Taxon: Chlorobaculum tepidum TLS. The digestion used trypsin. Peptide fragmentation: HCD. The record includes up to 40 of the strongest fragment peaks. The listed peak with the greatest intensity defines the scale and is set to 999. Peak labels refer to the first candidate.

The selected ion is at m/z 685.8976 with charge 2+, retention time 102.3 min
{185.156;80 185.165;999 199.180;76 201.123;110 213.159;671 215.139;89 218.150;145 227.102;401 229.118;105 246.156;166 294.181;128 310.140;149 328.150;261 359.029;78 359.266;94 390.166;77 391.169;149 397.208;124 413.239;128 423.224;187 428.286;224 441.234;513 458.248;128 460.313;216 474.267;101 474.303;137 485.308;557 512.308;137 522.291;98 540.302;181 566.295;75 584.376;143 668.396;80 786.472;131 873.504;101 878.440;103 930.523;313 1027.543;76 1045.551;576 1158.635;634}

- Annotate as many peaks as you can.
  218.150,y2
428.286,y4
485.308,y5
584.376,y6
786.472,y8
873.504,y9
930.523,y10
1045.551,y11
1158.635,y12
213.159,b2
201.123,y2-17
668.396,y7-17
1027.543,y11-18
185.165,a2
229.118,int ID

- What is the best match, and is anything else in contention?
  IVIDGSTTVGPIAK, 99%

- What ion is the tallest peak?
  At m/z 185.165 the ion is a2, which denotes the first 2 residues (IV), charge 1+, minus CO.